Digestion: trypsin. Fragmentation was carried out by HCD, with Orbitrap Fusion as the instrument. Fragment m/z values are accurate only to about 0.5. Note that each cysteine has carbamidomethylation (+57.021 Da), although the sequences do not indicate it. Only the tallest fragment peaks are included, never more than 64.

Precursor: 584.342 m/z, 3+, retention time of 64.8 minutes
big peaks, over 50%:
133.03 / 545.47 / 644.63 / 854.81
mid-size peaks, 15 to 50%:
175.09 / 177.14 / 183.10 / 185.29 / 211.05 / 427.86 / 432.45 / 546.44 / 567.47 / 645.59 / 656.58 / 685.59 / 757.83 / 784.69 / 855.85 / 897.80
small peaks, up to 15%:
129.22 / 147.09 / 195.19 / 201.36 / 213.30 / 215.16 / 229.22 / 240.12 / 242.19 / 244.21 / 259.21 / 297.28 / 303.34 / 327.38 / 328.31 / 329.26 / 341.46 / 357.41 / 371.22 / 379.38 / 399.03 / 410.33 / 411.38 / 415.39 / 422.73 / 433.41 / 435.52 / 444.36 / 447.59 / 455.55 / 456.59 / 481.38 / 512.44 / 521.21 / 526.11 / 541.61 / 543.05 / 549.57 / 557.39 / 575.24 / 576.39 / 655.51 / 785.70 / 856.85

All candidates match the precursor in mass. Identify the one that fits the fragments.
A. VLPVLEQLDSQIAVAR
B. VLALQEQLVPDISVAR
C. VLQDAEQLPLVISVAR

Option C.

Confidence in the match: almost certain
Annotation:
185.29,a2
213.30,b2
327.38,y3-H2O
341.46,b3
432.45,y4
433.41,y4 iso1
456.59,b4
545.47,y5
546.44,y5 iso1
644.63,y6
645.59,y6 iso1
656.58,b6
757.83,y7
784.69,b7
785.70,b7 iso1
854.81,y8
855.85,y8 iso1
897.80,b8